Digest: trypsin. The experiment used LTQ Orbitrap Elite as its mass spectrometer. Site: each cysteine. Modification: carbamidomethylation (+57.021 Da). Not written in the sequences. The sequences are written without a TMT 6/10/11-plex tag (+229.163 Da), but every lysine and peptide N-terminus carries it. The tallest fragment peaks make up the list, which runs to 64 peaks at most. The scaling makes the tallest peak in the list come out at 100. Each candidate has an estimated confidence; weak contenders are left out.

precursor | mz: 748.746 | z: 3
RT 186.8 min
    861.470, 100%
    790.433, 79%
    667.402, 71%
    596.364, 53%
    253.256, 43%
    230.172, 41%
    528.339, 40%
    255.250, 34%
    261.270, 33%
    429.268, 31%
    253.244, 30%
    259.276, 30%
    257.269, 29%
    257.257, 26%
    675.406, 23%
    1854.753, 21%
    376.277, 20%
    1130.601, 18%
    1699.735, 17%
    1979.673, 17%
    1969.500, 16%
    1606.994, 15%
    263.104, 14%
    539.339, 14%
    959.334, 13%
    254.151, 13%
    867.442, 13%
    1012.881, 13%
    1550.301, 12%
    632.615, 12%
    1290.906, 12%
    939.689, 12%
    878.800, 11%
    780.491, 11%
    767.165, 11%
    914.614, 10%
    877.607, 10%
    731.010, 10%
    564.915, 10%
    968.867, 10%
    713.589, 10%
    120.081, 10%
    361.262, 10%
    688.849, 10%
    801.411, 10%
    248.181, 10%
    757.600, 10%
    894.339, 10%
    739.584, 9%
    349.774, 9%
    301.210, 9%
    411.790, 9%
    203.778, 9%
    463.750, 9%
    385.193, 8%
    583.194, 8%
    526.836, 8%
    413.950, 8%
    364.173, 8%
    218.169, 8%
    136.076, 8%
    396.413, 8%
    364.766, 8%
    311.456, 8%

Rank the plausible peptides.
AQVFDALSSMANIAGYK
Probability: 99%

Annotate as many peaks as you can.
861.470 -> b6, 790.433 -> b5, 667.402 -> y4, 596.364 -> y3, 230.172 -> whole tag, 528.339 -> b3, 429.268 -> b2, 675.406 -> b4, 376.277 -> y1, 1130.601 -> b9-H2O, 263.104 -> int(FD), 539.339 -> y2, 780.491 -> y5, 120.081 -> imm(F), 301.210 -> b1, 136.076 -> imm(Y)

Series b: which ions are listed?
b1, b2, b3, b4, b5 and b6.

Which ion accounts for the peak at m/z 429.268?
m/z 429.268 is b2: the first 2 residues (AQ), charge 1+.

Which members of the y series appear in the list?
y1, y2, y3, y4 and y5.